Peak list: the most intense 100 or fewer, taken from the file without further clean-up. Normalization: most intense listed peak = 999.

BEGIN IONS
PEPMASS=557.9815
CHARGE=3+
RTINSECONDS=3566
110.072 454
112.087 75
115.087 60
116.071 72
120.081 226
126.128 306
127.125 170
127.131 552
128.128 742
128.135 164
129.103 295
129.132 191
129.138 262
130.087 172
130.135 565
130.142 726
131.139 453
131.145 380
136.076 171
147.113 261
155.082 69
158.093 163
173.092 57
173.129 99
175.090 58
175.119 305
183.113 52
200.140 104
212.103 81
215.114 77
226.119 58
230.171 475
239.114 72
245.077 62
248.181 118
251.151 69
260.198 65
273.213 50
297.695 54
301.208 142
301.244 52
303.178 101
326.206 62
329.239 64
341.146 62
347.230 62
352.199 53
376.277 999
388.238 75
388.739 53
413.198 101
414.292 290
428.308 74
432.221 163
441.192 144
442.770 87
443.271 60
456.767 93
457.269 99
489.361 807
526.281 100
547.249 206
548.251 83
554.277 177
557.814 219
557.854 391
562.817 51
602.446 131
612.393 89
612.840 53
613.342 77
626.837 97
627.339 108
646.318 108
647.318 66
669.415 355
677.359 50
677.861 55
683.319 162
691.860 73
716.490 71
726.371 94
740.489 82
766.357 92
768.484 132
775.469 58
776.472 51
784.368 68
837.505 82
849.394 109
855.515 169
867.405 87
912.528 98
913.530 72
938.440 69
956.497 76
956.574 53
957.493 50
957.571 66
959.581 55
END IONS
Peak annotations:
y1 +K[+229.1629]: 376.277
y2 +L: 489.361
y3 +L: 602.446
y4 +N: 716.490
b4: 441.192
b5 +L: 554.277
b6 +E: 683.319
b7 +T: 784.368
b7-H2O: 766.357
b8-H2O: 867.405
b9-H2O: 938.440
a2: 175.090
a4: 413.198
a5: 526.281
internal THL: 352.199
imm. H: 110.072
whole tag: 230.171
reporter ion: 126.128
reporter ion: 127.125
reporter ion: 127.131
reporter ion: 128.128
reporter ion: 128.135
reporter ion: 129.132
reporter ion: 129.138
reporter ion: 130.135
reporter ion: 130.142
reporter ion: 131.139
reporter ion: 131.145
ID: MATHLETTANLLK[+229.1629] [99%]
Modified residues: a TMT 6/10/11-plex tag on K13; Chemical formula: C70[13C]4H127N18[15N]O22S; Monoisotopic mass: 1670.9228 Da; Precursor mass error: -0.1 ppm; Protein: Pterin-4-alpha-carbinolamine dehydratase (Pcd, O76454); Observed mass: 1670.923 Da

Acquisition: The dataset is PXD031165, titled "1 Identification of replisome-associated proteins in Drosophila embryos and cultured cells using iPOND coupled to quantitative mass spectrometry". This one is from Drosophila melanogaster. Sample details: extract: iPOND streptavidin pull-down of EdU-labelled nascent chromatin; multiplexed conditions: EdU pulse and thymidine chase replicates. Protease for the digest: trypsin. Fragmentation | HCD.